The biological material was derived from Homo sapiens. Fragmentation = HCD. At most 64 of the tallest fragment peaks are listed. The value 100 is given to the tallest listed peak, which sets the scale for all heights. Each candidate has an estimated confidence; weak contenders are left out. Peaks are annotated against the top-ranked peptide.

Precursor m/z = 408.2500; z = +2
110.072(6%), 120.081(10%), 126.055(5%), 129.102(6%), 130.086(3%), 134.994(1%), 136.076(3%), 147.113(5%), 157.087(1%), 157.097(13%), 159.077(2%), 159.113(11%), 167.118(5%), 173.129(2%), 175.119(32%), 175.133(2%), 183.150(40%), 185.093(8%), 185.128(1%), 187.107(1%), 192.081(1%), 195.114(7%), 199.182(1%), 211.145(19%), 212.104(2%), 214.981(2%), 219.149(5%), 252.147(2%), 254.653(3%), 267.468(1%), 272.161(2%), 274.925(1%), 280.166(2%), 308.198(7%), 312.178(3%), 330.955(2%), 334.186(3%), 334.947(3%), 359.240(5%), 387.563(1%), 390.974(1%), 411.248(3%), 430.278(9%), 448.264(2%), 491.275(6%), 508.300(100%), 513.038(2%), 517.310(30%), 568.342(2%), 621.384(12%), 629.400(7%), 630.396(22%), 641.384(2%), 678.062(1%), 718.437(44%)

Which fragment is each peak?
175.119 is y1 +R | 312.178 is y2 +H | 411.248 is y3 +V | 508.300 is y4 +P | 254.653 is y4 2+ | 621.384 is y5 +I | 718.437 is y6 +P | 195.114 is b2 +PP | 308.198 is b3 +I | 641.384 is b6 +PVH | 491.275 is y4-NH3 | 167.118 is a2 | 183.150 is PI-CO internal | 211.145 is PI internal | 334.186 is PVH internal | 110.072 is imm H

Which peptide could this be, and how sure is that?
PPIPVHR
Assignment confidence: near certain, 99%
Other possibilities: none close

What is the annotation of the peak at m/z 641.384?
The peak at m/z 641.384 is assigned to b6, which represents the first 6 residues (PPIPVH), charge 1+.